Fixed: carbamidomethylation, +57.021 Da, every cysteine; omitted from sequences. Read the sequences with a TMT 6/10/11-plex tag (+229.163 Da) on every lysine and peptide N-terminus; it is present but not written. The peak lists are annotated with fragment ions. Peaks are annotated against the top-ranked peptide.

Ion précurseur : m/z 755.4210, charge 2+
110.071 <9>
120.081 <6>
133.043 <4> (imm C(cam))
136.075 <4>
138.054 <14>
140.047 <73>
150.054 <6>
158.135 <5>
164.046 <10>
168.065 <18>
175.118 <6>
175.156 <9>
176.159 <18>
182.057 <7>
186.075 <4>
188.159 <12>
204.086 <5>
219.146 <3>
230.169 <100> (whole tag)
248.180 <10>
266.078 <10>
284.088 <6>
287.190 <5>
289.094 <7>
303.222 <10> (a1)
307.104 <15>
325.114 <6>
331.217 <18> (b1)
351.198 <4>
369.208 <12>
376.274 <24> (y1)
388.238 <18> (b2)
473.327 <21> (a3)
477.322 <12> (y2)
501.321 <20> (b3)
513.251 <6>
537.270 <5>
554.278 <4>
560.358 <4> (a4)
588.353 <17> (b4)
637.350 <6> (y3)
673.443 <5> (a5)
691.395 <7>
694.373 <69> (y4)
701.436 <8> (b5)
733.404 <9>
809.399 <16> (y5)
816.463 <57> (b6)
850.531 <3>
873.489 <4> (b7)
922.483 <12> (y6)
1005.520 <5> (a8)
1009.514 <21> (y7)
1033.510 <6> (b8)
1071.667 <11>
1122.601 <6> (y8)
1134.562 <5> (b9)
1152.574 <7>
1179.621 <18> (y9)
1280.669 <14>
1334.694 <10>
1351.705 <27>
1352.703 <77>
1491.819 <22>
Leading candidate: TGLSLDGCTK
Conf.: firm
Modified residues: only the fixed ones | Chemical formula: C58[13C]8H114N14[15N]2O21S | Organism: Nematostella vectensis | Precursor neutral mass: 1508.827 Da | Residues whose order the peaks leave open: none

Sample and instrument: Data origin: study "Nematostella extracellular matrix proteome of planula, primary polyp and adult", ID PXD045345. Sampled organism(s): Nematostella vectensis. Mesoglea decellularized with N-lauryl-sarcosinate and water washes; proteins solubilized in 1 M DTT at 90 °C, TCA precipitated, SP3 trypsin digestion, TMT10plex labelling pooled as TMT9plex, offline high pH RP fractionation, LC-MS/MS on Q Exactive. Sample conditions: material: decellularized mesoglea (extracellular matrix). The enzyme used for digestion was trypsin. Instrument used: Q Exactive.